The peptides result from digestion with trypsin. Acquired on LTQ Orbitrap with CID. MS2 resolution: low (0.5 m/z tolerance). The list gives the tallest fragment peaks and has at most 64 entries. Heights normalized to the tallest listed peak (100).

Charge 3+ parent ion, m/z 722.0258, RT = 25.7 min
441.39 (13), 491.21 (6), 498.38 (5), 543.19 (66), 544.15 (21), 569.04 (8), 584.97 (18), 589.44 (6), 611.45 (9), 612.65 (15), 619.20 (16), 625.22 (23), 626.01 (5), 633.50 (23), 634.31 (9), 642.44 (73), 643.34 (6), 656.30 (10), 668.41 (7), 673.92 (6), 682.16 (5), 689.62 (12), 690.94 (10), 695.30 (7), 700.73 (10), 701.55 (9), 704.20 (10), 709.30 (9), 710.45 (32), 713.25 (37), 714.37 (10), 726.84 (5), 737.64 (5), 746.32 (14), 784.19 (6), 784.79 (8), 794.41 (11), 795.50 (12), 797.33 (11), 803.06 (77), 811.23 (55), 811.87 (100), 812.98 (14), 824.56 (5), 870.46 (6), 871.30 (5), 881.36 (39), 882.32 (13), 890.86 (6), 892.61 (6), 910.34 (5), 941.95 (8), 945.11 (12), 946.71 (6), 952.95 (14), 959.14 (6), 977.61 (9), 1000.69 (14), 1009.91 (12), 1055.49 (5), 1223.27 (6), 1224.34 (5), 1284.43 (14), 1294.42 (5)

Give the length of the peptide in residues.
23 residues long.

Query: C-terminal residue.
The residue is lysine (K).

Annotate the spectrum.
543.19 (y(5)+), 656.30 (y(6)+), 713.25 (y(7)+), 784.19 (y(8)+), 881.36 (y(9)+), 441.39 (y(9)++), 498.38 (y(10)++), 612.65 (y(13)++), 1294.42 (y(14)+), 1055.49 (b(12)+), 584.97 (b(13)++), 642.44 (b(14)++), 690.94 (b(15)++), 811.87 (b(18)++), 952.95 (b(21)++), 1009.91 (b(22)++), 695.30 (y(7)-H2O+), 544.15 (y(5)+ iso1), 714.37 (y(7)+ iso1), 882.32 (y(9)+ iso1)

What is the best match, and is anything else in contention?
GGGRPDMAQAGGNNPAGIPDALK (firm)

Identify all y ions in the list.
y5, y6, y7, y8, y9, y10, y13 and y14.

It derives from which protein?
Alanine--tRNA ligase (alaS, A0A2T5IR94), residues 850 to 872.

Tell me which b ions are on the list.
b12, b13, b14, b15, b18, b21 and b22.

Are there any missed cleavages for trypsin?
No.